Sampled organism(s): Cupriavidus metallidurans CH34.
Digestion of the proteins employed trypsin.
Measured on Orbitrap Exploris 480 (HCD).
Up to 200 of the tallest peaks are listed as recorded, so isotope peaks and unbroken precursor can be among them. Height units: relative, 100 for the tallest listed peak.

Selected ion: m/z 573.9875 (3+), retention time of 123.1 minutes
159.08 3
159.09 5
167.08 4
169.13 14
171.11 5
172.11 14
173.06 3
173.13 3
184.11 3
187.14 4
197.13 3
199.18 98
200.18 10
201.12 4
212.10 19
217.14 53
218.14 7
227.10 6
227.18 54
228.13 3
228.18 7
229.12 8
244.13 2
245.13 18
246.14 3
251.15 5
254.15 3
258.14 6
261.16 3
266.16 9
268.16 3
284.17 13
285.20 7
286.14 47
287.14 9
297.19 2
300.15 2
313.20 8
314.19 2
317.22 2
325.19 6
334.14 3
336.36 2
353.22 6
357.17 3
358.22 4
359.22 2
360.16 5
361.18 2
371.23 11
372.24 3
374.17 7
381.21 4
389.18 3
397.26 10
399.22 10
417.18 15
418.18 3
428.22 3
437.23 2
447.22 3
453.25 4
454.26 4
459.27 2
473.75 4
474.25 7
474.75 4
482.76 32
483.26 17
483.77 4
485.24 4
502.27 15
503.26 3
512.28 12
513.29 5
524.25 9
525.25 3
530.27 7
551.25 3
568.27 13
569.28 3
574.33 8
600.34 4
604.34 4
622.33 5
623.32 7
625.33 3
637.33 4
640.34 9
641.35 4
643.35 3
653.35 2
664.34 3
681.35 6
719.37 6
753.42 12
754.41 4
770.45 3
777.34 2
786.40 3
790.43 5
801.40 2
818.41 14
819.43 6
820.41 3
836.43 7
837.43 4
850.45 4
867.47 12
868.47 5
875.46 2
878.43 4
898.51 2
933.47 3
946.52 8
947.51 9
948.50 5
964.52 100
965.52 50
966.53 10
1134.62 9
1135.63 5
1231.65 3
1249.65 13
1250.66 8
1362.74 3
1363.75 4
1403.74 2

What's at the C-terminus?
Lysine (K).

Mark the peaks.
284.17: y2, 397.26: y3, 512.28: y4, 640.34: y5, 753.42: y6, 867.47: y7, 964.52: y8, 482.76: y8²⁺, 1134.62: y10, 1249.65: y11, 625.33: y11²⁺, 1362.74: y12, 227.18: b2, 358.22: b3, 643.35: b6, 266.16: y2-H2O, 622.33: y5-H2O, 623.32: y5-NH3, 850.45: y7-NH3, 946.52: y8-H2O, 947.51: y8-NH3, 473.75: y8-H2O²⁺, 474.25: y8-NH3²⁺, 1231.65: y11-H2O, 199.18: a2, 171.11: int GL, 173.06: int DG, 184.11: int PN-CO, 201.12: int LD-CO, 212.10: int PN, 217.14: int LM-CO, 228.13: int NL, 229.12: int LD, 245.13: int LM, 251.15: int LH, 268.16: int GLP, 286.14: int LDG, 325.19: int LPN, 360.16: int MLD, 399.22: int LDGL, 417.18: int MLDG, 453.25: int PNLQ, 568.27: int PNLQD, 681.35: int PNLQDL, 200.18: a2 iso1, 218.14: int LM-CO iso1, 228.18: b2 iso1, 246.14: int LM iso1, 287.14: int LDG iso1, 418.18: int MLDG iso1, 474.75: y8-NH3²⁺ iso1, 483.26: y8²⁺ iso1, 483.77: y8²⁺ iso2, 513.29: y4 iso1, 569.28: int PNLQD iso1, 641.35: y5 iso1, 868.47: y7 iso1, 965.52: y8 iso1, 966.53: y8 iso2, 1135.63: y10 iso1, 1250.66: y11 iso1, 1363.75: y12 iso1

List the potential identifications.
ILMLDGLPNLQDLHK - very strong, 99%

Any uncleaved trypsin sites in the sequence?
No missed cleavages.

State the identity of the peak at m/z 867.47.
Ion: y7. m/z: 867.47. Corresponds to the last 7 residues (NLQDLHK), charge 1+.